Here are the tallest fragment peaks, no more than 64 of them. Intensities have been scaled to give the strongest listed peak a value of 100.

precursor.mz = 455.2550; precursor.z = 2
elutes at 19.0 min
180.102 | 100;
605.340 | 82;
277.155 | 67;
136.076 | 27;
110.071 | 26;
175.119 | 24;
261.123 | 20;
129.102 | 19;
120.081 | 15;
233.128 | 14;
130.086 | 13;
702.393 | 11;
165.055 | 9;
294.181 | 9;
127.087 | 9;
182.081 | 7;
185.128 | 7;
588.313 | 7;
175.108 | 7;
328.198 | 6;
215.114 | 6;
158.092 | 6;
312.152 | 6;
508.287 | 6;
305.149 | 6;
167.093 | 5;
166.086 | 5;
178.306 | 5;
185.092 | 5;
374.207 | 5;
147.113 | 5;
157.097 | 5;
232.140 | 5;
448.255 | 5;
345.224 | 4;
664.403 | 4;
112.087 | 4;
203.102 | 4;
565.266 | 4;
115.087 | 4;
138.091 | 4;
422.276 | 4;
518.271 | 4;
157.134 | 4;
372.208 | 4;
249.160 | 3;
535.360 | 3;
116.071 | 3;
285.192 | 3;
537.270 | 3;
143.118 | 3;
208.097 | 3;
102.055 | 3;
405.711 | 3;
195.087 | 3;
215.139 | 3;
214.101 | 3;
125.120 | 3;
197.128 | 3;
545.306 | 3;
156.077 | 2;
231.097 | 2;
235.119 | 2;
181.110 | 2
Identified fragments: none made
Proposed peptide: no confident match

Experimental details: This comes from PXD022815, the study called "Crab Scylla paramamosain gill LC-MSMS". Sample from Scylla paramamosain. Proteins were subjected to digestion with trypsin. Peptides were fragmented with HCD and the spectra were recorded on Orbitrap Fusion Lumos.